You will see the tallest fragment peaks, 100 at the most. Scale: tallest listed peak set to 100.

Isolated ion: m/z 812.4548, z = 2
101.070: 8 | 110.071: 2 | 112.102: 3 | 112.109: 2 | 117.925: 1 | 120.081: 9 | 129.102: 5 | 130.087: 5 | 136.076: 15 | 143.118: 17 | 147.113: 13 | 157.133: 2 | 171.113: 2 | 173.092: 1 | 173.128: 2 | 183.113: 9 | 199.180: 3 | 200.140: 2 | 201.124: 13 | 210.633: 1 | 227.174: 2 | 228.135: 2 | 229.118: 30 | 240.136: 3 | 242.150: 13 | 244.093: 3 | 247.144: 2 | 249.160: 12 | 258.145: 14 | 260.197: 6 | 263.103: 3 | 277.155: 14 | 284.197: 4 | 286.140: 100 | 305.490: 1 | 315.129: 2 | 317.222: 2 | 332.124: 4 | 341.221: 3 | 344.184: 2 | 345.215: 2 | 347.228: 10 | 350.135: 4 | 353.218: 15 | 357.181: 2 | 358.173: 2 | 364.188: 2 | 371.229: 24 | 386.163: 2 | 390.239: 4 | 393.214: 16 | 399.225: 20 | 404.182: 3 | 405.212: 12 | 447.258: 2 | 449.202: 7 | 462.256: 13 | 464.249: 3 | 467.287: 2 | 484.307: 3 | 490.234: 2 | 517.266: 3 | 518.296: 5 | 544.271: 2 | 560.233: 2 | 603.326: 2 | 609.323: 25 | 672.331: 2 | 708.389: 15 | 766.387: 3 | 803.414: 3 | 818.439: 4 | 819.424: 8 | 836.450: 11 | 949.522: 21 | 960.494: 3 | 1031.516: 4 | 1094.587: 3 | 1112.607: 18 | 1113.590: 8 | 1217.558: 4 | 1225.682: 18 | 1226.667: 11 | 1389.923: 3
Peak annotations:
147.113	y1 +K
260.197	y2 +I
347.228	y3 +S
462.256	y4 +D
609.323	y5 +F
708.389	y6 +V
836.450	y7 +Q
1112.607	y9 +YL
1225.682	y10 +L
229.118	b2 +ID
286.140	b3 +G
399.225	b4 +I
129.102	y1-H2O
130.087	y1-NH3
818.439	y7-H2O
819.424	y7-NH3
1094.587	y9-H2O
201.124	a2
258.145	a3
371.229	a4
143.118	int(GI-CO)
171.113	int(GI)
199.180	int(IL-CO)
200.140	int(QV-CO)
227.174	int(IL)
228.135	int(QV)
242.150	int(LQ)
247.144	int(VF)
249.160	int(LY-CO)
263.103	int(FD)
277.155	int(LY)
284.197	int(GIL)
332.124	int(FDS-H2O)
350.135	int(FDS)
390.239	int(ILY)
405.212	int(YLQ)
447.258	int(GILY)
449.202	int(VFDS)
518.296	int(LYLQ)
101.070	Q immonium
120.081	F immonium
136.076	Y immonium
Possible identities:
1. IDGILYLQVFDSIK, probability 99%
Mods: none
Formula: C77H122N16O22
Error: +1.9 ppm
Matched intensity: 76%
From protein: Band 7 protein (TPE_0773, S6A861)

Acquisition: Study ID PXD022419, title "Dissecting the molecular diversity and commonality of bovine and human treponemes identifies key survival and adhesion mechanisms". Sample details: organism: Treponema pedis; material: cell pellet. The digesting enzyme was trypsin. The instrument was Q Exactive.